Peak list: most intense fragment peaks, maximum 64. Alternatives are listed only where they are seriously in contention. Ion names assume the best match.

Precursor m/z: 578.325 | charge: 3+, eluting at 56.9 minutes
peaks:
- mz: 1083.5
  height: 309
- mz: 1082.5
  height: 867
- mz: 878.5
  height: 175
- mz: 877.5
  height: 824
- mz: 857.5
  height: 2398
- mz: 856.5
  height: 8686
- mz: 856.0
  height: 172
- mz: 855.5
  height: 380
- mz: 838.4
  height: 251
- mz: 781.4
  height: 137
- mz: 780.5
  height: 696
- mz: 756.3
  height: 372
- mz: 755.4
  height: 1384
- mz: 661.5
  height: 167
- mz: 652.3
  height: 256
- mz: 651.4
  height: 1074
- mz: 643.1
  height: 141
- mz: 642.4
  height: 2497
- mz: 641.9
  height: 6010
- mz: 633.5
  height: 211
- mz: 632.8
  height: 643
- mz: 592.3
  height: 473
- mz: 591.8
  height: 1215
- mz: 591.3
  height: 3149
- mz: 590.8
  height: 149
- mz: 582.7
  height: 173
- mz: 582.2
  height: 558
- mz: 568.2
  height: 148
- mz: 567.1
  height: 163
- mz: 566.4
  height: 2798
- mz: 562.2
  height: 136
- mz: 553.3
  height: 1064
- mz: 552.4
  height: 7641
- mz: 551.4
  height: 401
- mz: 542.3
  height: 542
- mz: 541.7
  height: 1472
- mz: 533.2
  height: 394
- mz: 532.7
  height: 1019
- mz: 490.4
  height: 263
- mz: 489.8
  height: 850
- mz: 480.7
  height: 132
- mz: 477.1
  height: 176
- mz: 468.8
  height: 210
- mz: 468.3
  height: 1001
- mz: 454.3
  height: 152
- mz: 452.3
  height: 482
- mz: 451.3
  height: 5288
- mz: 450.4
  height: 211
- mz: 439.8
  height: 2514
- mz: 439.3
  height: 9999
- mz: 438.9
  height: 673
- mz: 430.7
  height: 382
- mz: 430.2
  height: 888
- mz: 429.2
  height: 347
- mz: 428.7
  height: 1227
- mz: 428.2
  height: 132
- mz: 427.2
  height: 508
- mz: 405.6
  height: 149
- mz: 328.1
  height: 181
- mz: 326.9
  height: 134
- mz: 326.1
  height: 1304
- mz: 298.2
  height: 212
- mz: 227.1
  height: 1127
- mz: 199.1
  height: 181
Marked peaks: 326.1 -> y3++; 428.7 -> b5++; 430.2 -> y5-H2O++; 439.3 -> y5++; 451.3 -> y1; 452.3 -> y1 M+1; 468.3 -> b6-H2O++; 489.8 -> y6++; 532.7 -> b7-H2O++; 541.7 -> b7++; 552.4 -> y2; 553.3 -> y2 M+1; 591.3 -> b8++; 632.8 -> b9-H2O++; 633.5 -> y3-H2O; 641.9 -> b9++; 651.4 -> y3; 652.3 -> y3 M+1; 755.4 -> b4; 756.3 -> b4 M+1; 780.5 -> y4; 781.4 -> y4 M+1; 838.4 -> b5-H2O; 856.5 -> b5; 857.5 -> b5 M+1; 877.5 -> y5; 878.5 -> y5 M+1; 1082.5 -> b7; 1083.5 -> b7 M+1
Candidates, best first:
#1 [TMTpro]-ESAYTPEVTK[TMTpro] (99%)
Share of listed intensity explained: 77%
Bonds covered: 6 of 9
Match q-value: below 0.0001
Organism: Streptomyces formicae
Measured neutral mass: 1731.953 Da
Residues the ladder does not order: E1-Y4

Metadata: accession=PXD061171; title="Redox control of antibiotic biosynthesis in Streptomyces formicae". Material from Streptomyces formicae was analysed. The sample: material: whole-cell biomass; medium: SFM agar; time: 5 days growth. Peptides were produced with trypsin as the protease. Which instrument and fragmentation? Orbitrap Eclipse and CID. Low-resolution MS/MS; allow 0.5 m/z on fragment masses.